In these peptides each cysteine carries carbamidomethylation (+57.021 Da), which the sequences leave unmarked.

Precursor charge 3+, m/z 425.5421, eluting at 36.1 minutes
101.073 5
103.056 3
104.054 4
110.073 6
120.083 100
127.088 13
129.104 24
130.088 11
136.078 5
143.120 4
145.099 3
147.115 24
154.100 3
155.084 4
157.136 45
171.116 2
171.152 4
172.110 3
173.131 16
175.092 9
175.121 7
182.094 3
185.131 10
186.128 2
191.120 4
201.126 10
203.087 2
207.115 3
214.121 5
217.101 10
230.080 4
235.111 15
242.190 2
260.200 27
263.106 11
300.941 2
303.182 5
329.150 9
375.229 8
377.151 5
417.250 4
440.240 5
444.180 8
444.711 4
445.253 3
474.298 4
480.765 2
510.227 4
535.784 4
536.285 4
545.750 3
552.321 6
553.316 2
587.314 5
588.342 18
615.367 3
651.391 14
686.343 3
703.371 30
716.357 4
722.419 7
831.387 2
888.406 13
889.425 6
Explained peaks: [(175.12, "y1 +R"), (303.18, "y2 +Q"), (440.24, "y3 +H"), (587.31, "y4 +F"), (716.36, "y5 +E"), (831.39, "y6 +D"), (888.41, "y7 +G"), (444.71, "y7^2"), (510.23, "y8^2 +M"), (545.75, "y9^2 +A"), (185.13, "b2 +AI"), (157.14, "a2"), (101.07, "imm. Q"), (104.05, "imm. M"), (110.07, "imm. H"), (120.08, "imm. F")]
Top candidate: AIAMGDEFHQR [0.99]
Mods: none
Monoisotopic mass: 1273.5874 Da
Precursor error: +13.4 ppm
Intensity explained: 38%
Cleavages seen: 9 of 10
Observed mass: 1273.604 Da
Order not fixed by the main ion series: A1-I2
Looks chimeric with: FDNVDIK/2 at m/z 425.73, with y1 147.12, y2 260.20, b2 263.11, y3 375.23, b3 377.15, y4 474.30, y5 588.34, y6 703.37

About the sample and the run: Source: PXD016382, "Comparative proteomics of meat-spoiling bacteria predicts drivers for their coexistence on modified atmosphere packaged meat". Proteolytic enzyme: trypsin. Mass spectrometer Q Exactive HF-X, fragmentation HCD.